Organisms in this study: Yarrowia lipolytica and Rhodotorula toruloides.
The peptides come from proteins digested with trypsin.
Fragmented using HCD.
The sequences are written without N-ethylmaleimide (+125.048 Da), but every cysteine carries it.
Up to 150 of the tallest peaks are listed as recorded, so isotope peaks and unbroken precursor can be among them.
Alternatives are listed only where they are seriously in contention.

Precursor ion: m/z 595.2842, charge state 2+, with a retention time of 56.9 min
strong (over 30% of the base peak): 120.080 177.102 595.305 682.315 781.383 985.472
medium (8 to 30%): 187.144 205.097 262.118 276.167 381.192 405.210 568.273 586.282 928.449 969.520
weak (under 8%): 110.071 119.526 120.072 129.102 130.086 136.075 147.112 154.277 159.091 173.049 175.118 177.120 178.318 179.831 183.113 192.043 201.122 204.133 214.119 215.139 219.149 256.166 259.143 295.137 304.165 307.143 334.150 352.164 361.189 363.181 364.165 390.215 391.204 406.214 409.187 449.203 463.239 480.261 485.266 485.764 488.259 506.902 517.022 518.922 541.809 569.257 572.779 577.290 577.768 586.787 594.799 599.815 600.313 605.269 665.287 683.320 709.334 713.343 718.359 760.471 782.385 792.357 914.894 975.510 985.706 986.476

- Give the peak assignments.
  y1 +R: 175.118
y2 +T: 276.167
y3 +E: 405.210
y4 +Y: 568.273
y5 +N: 682.315
y6 +V: 781.383
y7 +F: 928.449
y8 +G: 985.472
b2 +GF: 205.097
b3 +G: 262.118
b4 +F: 409.187
y2-NH3: 259.143
y5-NH3: 665.287
b6-NH3: 605.269
a2: 177.102
a4: 381.192
prec-H2O++: 586.282
internal VN: 214.119
internal GFV: 304.165
internal FGF: 352.164
internal FVN: 361.189
imm F: 120.080
imm Y: 136.075
y3 isotope: 406.214
prec-H2O++ isotope: 586.787
y5 isotope: 683.320
y6 isotope: 782.385
y8 isotope: 986.476

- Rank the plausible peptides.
  GFGFVNYETR (confidence 0.99)

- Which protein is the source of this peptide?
  RRM domain-containing protein (AAT19DRAFT_10588, A0A2S9ZZ51, Rhodotorula toruloides), residues 246 to 255; number of other genes with the same peptide: 3.

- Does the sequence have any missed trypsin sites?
  Missed sites: 0.